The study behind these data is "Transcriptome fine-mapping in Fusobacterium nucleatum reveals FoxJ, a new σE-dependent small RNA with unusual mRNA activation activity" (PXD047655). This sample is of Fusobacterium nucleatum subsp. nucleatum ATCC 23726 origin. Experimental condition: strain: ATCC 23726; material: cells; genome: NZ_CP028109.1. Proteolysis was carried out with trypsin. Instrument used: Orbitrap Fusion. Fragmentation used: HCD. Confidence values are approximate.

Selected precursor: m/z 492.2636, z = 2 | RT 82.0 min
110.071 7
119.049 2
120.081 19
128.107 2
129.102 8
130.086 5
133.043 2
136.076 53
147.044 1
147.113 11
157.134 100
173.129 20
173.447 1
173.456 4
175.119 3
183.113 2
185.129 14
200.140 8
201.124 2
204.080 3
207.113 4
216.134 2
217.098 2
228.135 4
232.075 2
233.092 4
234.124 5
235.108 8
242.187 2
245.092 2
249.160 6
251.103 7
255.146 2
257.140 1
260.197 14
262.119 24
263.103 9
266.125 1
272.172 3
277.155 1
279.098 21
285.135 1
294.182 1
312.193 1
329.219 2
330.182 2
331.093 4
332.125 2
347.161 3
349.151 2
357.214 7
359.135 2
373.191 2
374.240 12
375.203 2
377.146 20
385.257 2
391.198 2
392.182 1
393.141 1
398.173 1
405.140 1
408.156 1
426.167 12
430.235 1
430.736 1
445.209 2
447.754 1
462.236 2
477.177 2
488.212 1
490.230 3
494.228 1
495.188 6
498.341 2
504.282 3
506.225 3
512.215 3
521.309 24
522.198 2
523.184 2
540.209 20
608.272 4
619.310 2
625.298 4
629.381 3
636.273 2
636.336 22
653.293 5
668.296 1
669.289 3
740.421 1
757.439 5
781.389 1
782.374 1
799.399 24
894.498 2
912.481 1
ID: ALYDFNIK
Estimated confidence: likely
Alternatives: ALYDFNLK, unlikely
I/L variants: identical fragment masses.
Fragment matches (first sequence): 157.134: a2+; 136.076: imm(Y); 262.119: internal FN; 799.399: y6+; 521.309: y4+; 636.336: y5+; 279.098: internal YD; 377.146: internal DFN; 540.209: internal YDFN; 120.081: imm(F); 185.129: b2+; 260.197: y2+; 374.240: y3+; 426.167: internal YDF; 147.113: y1+; 263.103: internal DF; 129.102: y1-H2O+; 235.108: internal DF-CO; 200.140: internal NI-CO; 357.214: y3-NH3+; 251.103: internal YD-CO; 249.160: internal LY-CO; 130.086: y1-NH3+; 234.124: internal FN-CO; 228.135: internal NI; 490.230: internal DFNI; 504.282: y4-NH3+; 375.203: internal FNI; 391.198: y6-H2O++; 330.182: b3-H2O+; 619.310: y5-NH3+; 242.187: y2-H2O+; 445.209: b4-H2O+; 782.374: y6-NH3+; 392.182: internal LYD; 277.155: internal LY; 781.389: y6-H2O+; 912.481: y7+